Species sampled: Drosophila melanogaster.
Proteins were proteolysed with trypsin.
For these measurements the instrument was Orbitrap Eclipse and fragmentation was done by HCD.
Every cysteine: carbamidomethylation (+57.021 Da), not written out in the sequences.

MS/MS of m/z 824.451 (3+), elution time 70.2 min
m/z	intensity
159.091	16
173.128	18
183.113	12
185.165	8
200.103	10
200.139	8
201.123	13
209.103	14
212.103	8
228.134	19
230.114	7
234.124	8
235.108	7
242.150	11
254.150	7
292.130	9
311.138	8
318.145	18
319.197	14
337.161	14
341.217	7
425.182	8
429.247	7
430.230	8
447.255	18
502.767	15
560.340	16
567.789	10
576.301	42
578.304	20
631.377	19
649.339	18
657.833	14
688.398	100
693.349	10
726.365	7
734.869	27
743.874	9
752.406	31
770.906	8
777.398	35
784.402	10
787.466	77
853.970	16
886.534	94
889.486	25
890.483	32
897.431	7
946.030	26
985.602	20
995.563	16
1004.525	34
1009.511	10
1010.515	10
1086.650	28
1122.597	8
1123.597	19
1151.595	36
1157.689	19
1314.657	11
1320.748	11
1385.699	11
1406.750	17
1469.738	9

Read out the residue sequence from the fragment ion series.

The precursor is at m/z 824.451, its charge is 3+, and its neutral mass is 2470.331 Da.

y series, read from the C-terminus, beginning at water plus a proton (19.018):
y(n) 319.197: +300.179 = a gap that this step does not resolve
y(n) 447.255: +128.058 = Q
y(n) 560.340: +113.085 = L/I
y(n) 631.377: +71.037 = A
y(n) 688.398: +57.021 = G
y(n) 787.466: +99.068 = V
y(n) 886.534: +99.068 = V
y(n) 985.602: +99.068 = V
y(n) 1086.650: +101.048 = T
y(n) 1157.689: +71.039 = A
y(n) 1320.748: +163.059 = Y
From: last y ion; to: whole peptide (MH+); difference: 1150.59 = a gap that this step does not resolve

b series | from N-terminus | start H+ (1.007):
b2 209.103: +208.096 = a mass that would fit A + H
b3 337.161: +128.058 = Q
b5 578.304: +241.143 = a mass that would fit L/I + Q
b6 649.339: +71.035 = A
b7 777.398: +128.059 = Q
b8 890.483: +113.085 = L/I
b9 1004.525: +114.042 = N
b10 1151.595: +147.070 = F
b11 1314.657: +163.062 = Y
b12 1385.699: +71.042 = A

So far the sequence reads (208.096 Da)Q(241.143 Da)AQLNFYATVVVGALQ(300.179 Da), with masses in place of the unread parts. L stands for leucine or isoleucine, which have the same mass.

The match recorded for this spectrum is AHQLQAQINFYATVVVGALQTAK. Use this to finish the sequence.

AH accounts for the 208.096 gap (calc. 208.096).
LQ accounts for the 241.143 gap (calc. 241.143).
TAK accounts for the 300.179 gap (calc. 300.180).
Total: 2470.333 Da calculated, 2470.331 Da from the precursor.

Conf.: very strong
Fragment assignments: y7 at 688.398; y9 at 886.534; y8 at 787.466; b10^2+ at 576.301; b10 at 1151.595; b7 at 777.398; b9 at 1004.525; b8 at 890.483; y11 at 1086.650; b13-H2O^2+ at 734.869; y10 at 985.602; b5 at 578.304; y12 at 1157.689; a10 at 1123.597; y6 at 631.377; internal IN at 228.134; b6 at 649.339; y4 at 447.255; y5 at 560.340; b9^2+ at 502.767; b2 at 209.103; b3 at 337.161; y3 at 319.197; b11^2+ at 657.833; y2-NH3 at 201.123; b11 at 1314.657; y13 at 1320.748; internal QL at 242.150; b12 at 1385.699; b12^2+ at 693.349; b10-NH3^2+ at 567.789; internal QA at 200.103; b14-H2O^2+ at 784.402; b13^2+ at 743.874; internal NFY at 425.182; internal FY at 311.138; y2-H2O at 200.139; internal QT-H2O at 212.103; y4-NH3 at 430.230; internal VGAL at 341.217; internal QT at 230.114; y4-H2O at 429.247; internal YA at 235.108